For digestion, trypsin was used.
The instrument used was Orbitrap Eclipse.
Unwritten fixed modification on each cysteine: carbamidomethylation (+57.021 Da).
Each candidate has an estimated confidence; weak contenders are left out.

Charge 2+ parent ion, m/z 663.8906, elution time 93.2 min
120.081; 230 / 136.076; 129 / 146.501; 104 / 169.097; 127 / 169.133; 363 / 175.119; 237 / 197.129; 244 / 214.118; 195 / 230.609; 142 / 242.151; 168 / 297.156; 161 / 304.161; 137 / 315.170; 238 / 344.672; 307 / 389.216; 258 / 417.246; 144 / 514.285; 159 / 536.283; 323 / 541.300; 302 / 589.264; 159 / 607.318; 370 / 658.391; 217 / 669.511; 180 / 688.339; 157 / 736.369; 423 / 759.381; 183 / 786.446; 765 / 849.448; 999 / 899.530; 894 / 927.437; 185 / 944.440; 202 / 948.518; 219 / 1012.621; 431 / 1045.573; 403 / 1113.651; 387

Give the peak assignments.
899.530 = y7, 786.446 = y6, 1012.621 = y8, 1113.651 = y9, 315.170 = b3, 175.119 = y1, 658.391 = y5, 214.118 = b2, 297.156 = b3-H2O, 417.246 = y3, 304.161 = y2

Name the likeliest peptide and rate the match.
1) VNTLLQQLLER (99%)
Likely co-fragmented peptide: IQNAIM[Oxidation]AANPVLEAFGNAK, 3+, precursor 663.35. Ions: 242.151 = b2, 389.216 = y4, 536.283 = y5, 607.318 = y6, 849.448 = y8, 948.518 = y9, 1045.573 = y10